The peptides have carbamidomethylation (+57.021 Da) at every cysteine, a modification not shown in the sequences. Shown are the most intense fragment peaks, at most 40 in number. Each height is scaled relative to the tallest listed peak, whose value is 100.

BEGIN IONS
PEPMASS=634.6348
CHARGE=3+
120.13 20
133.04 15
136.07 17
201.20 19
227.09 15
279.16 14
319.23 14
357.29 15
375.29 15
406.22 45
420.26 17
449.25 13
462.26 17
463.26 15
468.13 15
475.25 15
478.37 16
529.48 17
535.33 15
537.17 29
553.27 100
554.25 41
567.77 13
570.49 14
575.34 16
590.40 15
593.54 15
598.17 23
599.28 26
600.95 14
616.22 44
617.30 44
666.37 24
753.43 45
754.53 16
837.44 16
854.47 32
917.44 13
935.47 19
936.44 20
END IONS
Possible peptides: {"T[Phospho]PTSPLEELTSLFSSGR": "75%", "TPTS[Phospho]PLEELTSLFSSGR": "20%"}
Precursor neutral mass: 1900.883 Da
Fragment assignments, assuming the first: y5 at 553.27, y4 at 406.22, y7 at 753.43, y5 13C at 554.25, y8 at 854.47, y6 at 666.37, imm F at 120.13, b8 at 935.47, b8-H3PO4 or y8-NH3 at 837.44, y7 13C at 754.53, b10^2 at 575.34, y5-H2O at 535.33, b8^2 at 468.13, b2 at 279.16, y3 at 319.23, b4-H2O at 449.25

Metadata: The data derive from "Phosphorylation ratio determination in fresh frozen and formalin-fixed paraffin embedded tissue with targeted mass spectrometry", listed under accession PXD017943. The sample under study is from Homo sapiens. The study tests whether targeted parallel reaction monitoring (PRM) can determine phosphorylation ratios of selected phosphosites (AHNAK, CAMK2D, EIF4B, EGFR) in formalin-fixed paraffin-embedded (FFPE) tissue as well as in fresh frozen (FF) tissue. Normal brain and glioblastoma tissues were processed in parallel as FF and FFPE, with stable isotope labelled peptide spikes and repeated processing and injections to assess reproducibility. Source instrument: Orbitrap Fusion Lumos. Fragment tolerance: 0.5 m/z.